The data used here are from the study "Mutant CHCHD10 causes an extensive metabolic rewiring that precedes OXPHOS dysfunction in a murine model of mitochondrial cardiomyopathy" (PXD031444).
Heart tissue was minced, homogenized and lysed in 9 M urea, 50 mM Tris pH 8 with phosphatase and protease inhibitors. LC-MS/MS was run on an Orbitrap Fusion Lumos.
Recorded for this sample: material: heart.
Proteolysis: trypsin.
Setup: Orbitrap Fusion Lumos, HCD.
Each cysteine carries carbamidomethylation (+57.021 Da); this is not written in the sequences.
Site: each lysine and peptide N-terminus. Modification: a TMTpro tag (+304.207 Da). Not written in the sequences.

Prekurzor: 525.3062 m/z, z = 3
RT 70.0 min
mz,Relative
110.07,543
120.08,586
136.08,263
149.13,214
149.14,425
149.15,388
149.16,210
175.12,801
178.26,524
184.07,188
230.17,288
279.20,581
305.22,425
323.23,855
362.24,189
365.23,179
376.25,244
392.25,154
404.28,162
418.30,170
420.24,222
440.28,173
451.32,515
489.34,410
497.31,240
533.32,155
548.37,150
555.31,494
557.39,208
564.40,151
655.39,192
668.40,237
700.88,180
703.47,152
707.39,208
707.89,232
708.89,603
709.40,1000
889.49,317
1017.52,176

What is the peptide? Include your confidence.
SYISFDILRR
How sure: confident, 99%
Not ruled out: nothing close

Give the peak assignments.
120.08 = imm(F); 136.08 = imm(Y); 175.12 = y1+; 279.20 = y4++; 305.22 = intact tag; 392.25 = b1+; 555.31 = b2+; 557.39 = y4+; 655.39 = y5-NH3+; 668.40 = b3+; 889.49 = y7-NH3+; 1017.52 = b6+

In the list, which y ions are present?
y1 and y4.